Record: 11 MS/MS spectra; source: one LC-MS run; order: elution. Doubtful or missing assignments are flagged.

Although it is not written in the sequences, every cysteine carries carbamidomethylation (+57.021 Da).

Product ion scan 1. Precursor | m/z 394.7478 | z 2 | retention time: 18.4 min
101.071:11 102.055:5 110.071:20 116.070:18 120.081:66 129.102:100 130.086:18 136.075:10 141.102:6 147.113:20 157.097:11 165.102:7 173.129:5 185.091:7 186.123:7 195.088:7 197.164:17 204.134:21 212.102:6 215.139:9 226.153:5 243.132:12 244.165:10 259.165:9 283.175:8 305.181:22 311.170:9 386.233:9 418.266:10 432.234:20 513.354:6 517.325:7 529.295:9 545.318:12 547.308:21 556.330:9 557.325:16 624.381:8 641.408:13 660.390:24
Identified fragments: 147.113: y1 +K, 204.134: y2 +G, 305.181: y3 +T, 418.266: y4 +L, 547.308: y5 +E, 660.390: y6 +I, 129.102: y1-H2O, 130.086: y1-NH3, 186.123: y2-H2O, 529.295: y5-H2O, 386.233: prec-NH3++, 102.055: imm. E
Sequence: KIELTGK
Estimated probability: 99%
Mods: none
Formula: C35H65N9O11
Calculated monoisotopic mass: 787.4804 Da
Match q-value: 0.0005
Neutral mass: 787.481 Da
Specificity: one end was not made by the enzyme

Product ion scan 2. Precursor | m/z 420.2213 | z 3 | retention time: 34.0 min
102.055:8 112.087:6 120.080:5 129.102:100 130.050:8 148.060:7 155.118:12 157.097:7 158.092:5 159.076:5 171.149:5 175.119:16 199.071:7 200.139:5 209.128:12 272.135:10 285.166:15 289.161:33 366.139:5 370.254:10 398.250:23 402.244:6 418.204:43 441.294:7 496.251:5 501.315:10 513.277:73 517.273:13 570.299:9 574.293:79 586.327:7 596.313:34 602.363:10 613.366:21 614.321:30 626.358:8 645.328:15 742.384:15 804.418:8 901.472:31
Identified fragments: 175.119: y1 +R, 289.161: y2 +N, 418.204: y3 +E, 517.273: y4 +V, 574.293: y5 +G, 645.328: y6 +A, 285.166: b3 +RGA, 398.250: b4 +L, 513.277: b5 +D, 614.321: b6 +T, 742.384: b8 +AG, 158.092: y1-NH3, 272.135: y2-NH3, 496.251: b5-NH3, 596.313: b6-H2O, 370.254: a4, 586.327: a6, 129.102: internal GV-CO, 157.097: internal GV, 102.055: imm. E, 112.087: imm. R-NH3
Sequence: RGALDTAGVENR
Estimated probability: 99%
Mods: none
Formula: C50H87N19O19
Calculated monoisotopic mass: 1257.6426 Da
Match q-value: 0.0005
Neutral mass: 1257.642 Da
Specificity: one end was not made by the enzyme

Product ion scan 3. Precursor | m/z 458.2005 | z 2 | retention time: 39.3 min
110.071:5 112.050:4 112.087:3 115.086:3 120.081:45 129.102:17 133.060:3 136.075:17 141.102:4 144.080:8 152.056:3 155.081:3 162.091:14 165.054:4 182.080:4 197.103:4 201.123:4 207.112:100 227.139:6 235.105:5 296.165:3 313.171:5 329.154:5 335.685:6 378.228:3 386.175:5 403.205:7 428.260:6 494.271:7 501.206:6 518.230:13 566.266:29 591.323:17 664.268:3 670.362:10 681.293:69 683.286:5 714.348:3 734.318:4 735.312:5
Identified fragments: 182.080: y1 +Y, 566.266: y5, 681.293: y6 +D, 235.105: b2 +SF, 734.318: b7, 664.268: y6-NH3, 207.112: a2, 329.154: internal DGR, 386.175: internal DGRG, 112.087: imm. R-NH3, 120.081: imm. F, 136.075: imm. Y
Sequence: SFDGRGNY
Estimated probability: 45%
Other contenders: none of these, 55%
Neutral mass: 914.386 Da

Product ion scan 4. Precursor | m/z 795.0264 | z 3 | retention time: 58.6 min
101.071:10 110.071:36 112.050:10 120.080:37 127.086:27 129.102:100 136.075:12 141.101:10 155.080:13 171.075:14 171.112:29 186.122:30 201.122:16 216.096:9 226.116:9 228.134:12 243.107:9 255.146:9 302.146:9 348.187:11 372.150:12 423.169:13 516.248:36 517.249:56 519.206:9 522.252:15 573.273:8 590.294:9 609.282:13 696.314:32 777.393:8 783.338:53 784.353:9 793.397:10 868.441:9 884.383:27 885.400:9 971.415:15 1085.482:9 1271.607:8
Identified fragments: 348.187: y3 +NSK, 522.252: y5 +SS, 609.282: y6 +S, 696.314: y7 +S, 783.338: y8 +S, 884.383: y9 +T, 971.415: y10 +S, 1085.482: y11 +N, 129.102: y1-H2O, 201.122: a2, 120.080: imm. F
Sequence: DLKDTFNTSSTSNSTSSSSSNSK picked at isotope +1
Estimated probability: 90%
Mods: none
Formula: C93H152N28O45
Calculated monoisotopic mass: 2381.0466 Da
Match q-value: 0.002
Neutral mass: 2382.057 Da (M+1 peak)

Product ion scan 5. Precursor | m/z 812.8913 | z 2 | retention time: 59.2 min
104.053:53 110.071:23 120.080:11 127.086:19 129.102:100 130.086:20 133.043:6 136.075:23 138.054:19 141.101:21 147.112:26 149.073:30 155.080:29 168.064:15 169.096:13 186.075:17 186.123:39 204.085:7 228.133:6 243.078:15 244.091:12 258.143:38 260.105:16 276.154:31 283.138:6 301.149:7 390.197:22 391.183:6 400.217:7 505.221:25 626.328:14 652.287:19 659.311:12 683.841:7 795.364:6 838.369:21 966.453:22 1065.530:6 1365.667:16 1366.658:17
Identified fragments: 147.112: y1 +K, 276.154: y2 +E, 391.183: y3 +N[Deamidated], 505.221: y4 +N, 652.287: y5 +F, 838.369: y6 +W, 966.453: y7 +K, 1065.530: y8 +V, 1365.667: y11 +N[Deamidated]GK, 260.105: b2 +MQ, 659.311: b6, 129.102: y1-H2O, 130.086: y1-NH3, 258.143: y2-H2O, 243.078: b2-NH3, 186.123: internal GK, 244.091: internal QN[Deamidated], 301.149: internal N[Deamidated]GK, 400.217: internal N[Deamidated]GKV, 104.053: imm. M, 120.080: imm. F
Sequence: MQN[Deamidated]GKVKWFNN[Deamidated]EK
Estimated probability: 80%
Other contenders: MQN[Deamidated]GKVKWFN[Deamidated]NEK, 20%
Too few site-determining ions to place the modification firmly.
Neutral mass: 1623.768 Da

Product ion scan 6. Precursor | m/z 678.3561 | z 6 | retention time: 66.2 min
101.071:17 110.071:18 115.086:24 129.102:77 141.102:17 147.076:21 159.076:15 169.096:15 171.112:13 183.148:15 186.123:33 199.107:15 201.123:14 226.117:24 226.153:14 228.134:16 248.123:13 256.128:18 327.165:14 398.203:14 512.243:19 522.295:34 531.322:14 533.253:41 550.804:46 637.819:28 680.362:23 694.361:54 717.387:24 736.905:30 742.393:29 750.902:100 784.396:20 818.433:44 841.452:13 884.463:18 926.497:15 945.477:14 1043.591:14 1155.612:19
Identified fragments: 926.497: y18++, 129.102: y1-H2O, 201.123: y2-NH3, 199.107: a2
Sequence: EPESLLDVGNSGTTIRLM[Oxidation]LGILAGRPFYSAVAGDESIAK picked at isotope +1
Estimated probability: 55%
Other contenders: none of these, 45%
Neutral mass: 4064.093 Da (M+1 peak)

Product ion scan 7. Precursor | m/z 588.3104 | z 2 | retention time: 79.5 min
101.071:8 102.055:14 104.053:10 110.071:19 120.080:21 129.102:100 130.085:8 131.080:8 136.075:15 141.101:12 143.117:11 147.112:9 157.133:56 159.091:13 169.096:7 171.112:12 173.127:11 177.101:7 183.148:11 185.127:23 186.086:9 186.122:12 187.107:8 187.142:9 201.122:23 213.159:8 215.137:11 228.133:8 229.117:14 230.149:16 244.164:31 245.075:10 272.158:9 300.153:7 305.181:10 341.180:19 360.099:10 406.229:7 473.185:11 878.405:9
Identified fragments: 305.181: y3 +KAS, 406.229: y4 +T, 878.405: y8, 185.127: b2 +AI, 157.133: a2, 102.055: imm. E
Sequence: AILDEDITKAS
Estimated probability: 80%
Other contenders: none of these, 20%
Neutral mass: 1174.606 Da

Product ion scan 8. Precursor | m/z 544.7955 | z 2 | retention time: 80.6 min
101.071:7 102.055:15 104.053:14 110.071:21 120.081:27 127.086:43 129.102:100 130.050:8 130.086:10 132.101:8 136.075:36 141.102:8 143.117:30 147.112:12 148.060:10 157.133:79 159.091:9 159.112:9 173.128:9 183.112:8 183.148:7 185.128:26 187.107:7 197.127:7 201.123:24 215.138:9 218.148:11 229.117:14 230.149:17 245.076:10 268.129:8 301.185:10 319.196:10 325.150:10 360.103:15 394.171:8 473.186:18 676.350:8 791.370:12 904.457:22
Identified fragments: 218.148: y2 +KA, 319.196: y3 +T, 676.350: y6 +EDI, 791.370: y7 +D, 904.457: y8 +L, 185.128: b2 +AI, 201.123: y2-NH3, 301.185: y3-H2O, 157.133: a2, 360.103: internal DED, 473.186: internal LDED, 102.055: imm. E
Sequence: AILDEDITKA
Estimated probability: 99%
Mods: none
Formula: C47H81N11O18
Calculated monoisotopic mass: 1087.5761 Da
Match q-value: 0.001
Neutral mass: 1087.576 Da
Specificity: one end was not made by the enzyme

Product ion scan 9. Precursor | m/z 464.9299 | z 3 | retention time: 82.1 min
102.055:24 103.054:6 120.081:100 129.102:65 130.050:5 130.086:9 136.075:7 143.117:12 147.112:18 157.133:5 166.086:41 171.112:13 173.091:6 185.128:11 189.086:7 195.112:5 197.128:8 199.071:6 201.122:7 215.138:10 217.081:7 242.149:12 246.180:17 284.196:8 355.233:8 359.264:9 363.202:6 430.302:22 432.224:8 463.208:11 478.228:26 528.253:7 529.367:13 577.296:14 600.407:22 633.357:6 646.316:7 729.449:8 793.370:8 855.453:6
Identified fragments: 147.112: y1 +K, 246.180: y2 +V, 359.264: y3 +L, 430.302: y4 +A, 529.367: y5 +V, 600.407: y6 +A, 729.449: y7 +E, 363.202: b3 +KAY, 478.228: b4 +D, 577.296: b5 +V, 793.370: b7 +SE, 129.102: y1-H2O, 130.086: y1-NH3, 646.316: b6-H2O, 242.149: internal AVA, 284.196: internal VAL, 355.233: internal AVAL, 102.055: imm. E, 136.075: imm. Y
Sequence: KAYDVSEAVALVK
Estimated probability: 99%
Mods: none
Formula: C63H105N15O20
Calculated monoisotopic mass: 1391.7660 Da
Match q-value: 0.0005
Neutral mass: 1391.768 Da
Specificity: one end was not made by the enzyme

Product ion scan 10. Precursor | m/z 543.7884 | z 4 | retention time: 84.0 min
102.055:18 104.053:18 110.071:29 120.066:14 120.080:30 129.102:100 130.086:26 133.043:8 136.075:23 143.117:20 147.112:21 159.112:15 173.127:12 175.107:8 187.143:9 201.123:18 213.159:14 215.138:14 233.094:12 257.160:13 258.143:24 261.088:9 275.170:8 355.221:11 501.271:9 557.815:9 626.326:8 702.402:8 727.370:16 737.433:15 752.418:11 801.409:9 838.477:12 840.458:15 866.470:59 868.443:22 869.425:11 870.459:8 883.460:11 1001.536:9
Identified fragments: 147.112: y1 +K, 275.170: y2 +Q, 801.409: y7, 1001.536: y9 +TV, 501.271: y9++, 557.815: y10++ +L, 261.088: b2 +ME, 129.102: y1-H2O, 130.086: y1-NH3, 257.160: y2-H2O, 258.143: y2-NH3, 883.460: y8-NH3, 233.094: a2, 102.055: imm. E, 104.053: imm. M
Sequence: MEIKVEDNVLTVARPSDQK
Estimated probability: 90%
Mods: none
Formula: C92H158N26O32S
Calculated monoisotopic mass: 2171.1256 Da
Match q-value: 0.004
Neutral mass: 2171.124 Da
Specificity: one end was not made by the enzyme

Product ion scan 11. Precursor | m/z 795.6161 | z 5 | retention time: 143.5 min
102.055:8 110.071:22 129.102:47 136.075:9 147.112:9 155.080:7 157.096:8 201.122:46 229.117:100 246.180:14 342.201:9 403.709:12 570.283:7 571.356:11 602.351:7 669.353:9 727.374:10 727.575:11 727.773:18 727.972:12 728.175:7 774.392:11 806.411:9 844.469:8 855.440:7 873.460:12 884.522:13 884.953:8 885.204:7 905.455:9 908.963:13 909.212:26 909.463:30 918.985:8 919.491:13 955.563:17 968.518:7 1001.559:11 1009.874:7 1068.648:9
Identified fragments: 147.112: y1 +K, 246.180: y2 +V, 919.491: y8, 873.460: y16++, 201.122: b2 +TV, 129.102: y1-H2O, 102.055: imm. E, 136.075: imm. Y
Sequence: TVDADYVLITVGRRPNTDELGLEQ[Deamidated]VGIEMTDRGIVK
Estimated probability: 35%
Other contenders: TVDADYVLITVGRRPN[Deamidated]TDELGLEQVGIEMTDRGIVK, 25%; none of these, 40%
Neutral mass: 3973.044 Da

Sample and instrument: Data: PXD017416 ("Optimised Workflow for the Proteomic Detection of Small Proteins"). The sample was sourced from Bacillus subtilis subsp. subtilis str. 168. Recorded for this sample: strain: 168 trp+; material: cells (intracellular proteins); extract: Lys-C digest; method: Q Exactive, HCD. Tandem mass spectra were obtained by HCD.